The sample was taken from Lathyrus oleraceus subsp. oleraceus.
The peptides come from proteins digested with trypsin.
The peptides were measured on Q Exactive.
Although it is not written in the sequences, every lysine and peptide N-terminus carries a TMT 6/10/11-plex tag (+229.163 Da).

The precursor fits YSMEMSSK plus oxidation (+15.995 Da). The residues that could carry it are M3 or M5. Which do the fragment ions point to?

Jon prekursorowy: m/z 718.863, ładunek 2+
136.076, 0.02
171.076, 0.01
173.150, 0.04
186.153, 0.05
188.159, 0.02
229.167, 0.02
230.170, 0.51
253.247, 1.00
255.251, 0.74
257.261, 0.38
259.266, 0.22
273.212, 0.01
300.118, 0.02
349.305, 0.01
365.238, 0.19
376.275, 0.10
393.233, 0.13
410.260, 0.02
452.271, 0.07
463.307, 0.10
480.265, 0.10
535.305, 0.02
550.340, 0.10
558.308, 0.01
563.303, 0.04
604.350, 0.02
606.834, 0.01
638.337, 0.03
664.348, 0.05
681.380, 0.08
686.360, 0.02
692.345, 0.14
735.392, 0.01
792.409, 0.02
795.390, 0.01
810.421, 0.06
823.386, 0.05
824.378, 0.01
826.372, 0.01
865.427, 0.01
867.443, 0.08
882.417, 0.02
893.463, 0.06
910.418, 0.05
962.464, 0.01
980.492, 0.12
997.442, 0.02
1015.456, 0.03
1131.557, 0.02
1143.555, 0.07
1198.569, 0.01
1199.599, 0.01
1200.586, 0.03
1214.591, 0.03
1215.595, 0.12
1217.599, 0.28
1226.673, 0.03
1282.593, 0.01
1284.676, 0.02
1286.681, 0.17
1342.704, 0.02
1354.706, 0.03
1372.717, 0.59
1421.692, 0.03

y4 at 681.380 and y5 at 810.421: consistent with M3, not with M5. YSM[+15.9949]EMSSK, modified at M3.

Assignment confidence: very high, 99%
Peaks accounted for: y1 376.275; y2 463.307; y3 550.340; y4 681.380; y5 810.421; b1 393.233; b2 480.265; y4-NH3 664.348; y5-H2O 792.409; y6-CH4SO 893.463; y7-CH4SO 980.492; b3-CH4SO 563.303; b4-CH4SO 692.345; b5-CH4SO 823.386; b6-CH4SO 910.418; b7-CH4SO 997.442; a1 365.238; a2 452.271; immonium Y 136.076; cleaved tag 230.170